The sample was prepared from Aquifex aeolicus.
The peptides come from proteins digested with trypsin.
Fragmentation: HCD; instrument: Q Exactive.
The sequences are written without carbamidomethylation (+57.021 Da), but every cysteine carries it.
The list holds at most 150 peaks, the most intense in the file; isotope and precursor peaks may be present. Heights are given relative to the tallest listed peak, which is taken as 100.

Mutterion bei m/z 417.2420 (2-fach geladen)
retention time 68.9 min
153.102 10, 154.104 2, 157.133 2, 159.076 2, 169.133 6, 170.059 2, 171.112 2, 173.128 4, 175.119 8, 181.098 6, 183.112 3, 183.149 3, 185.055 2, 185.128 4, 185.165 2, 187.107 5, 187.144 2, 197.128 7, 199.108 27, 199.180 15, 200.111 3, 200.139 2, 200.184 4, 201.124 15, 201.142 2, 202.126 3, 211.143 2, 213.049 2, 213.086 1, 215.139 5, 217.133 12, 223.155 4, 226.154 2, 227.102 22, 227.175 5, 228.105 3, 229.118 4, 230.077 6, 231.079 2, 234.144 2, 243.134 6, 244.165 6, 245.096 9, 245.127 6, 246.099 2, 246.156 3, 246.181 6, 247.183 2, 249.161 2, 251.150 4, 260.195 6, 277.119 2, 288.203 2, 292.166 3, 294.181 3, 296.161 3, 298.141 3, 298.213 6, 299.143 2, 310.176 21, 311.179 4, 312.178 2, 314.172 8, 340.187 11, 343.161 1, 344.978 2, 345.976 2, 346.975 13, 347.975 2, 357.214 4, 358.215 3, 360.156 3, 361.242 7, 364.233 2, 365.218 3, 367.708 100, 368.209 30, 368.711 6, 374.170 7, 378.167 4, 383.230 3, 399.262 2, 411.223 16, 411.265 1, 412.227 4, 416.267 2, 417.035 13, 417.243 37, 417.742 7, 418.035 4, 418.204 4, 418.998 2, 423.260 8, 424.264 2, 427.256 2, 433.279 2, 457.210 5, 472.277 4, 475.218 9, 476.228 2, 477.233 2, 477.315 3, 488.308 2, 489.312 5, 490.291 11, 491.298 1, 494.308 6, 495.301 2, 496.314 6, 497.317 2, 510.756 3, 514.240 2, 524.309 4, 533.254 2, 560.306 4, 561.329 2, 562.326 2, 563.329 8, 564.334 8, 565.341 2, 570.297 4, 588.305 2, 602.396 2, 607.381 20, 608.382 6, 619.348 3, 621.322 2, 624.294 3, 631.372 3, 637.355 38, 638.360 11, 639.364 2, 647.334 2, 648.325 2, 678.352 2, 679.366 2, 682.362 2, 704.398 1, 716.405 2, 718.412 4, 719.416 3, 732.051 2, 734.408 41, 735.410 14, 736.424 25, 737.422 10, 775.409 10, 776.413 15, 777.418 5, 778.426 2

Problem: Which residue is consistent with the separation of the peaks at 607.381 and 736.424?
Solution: Observed 129.043, residue mass 129.043, matched to glutamate (E).

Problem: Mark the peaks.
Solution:
y2	310.176
y3	423.260
y5	607.381
y6	736.424
b2	227.102
b3	340.187
b4	411.223
b5	524.309
y2-H2O	292.166
y6-H2O	718.412
a2	199.108
a4	383.230
a5	496.314
prec++	417.243
internal ELA-H2O	296.161
internal LAL	298.213
internal ELA	314.172
internal ELAL	427.256
a2 isotope	200.111
b2 isotope	228.105
y2 isotope	311.179
b4 isotope	412.227
prec++ isotope	417.742
y3 isotope	424.264
a5 isotope	497.317
y5 isotope	608.382
y6-H2O isotope	719.416
y6 isotope	737.422

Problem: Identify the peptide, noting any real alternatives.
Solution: PELALYK
ID confidence: 90%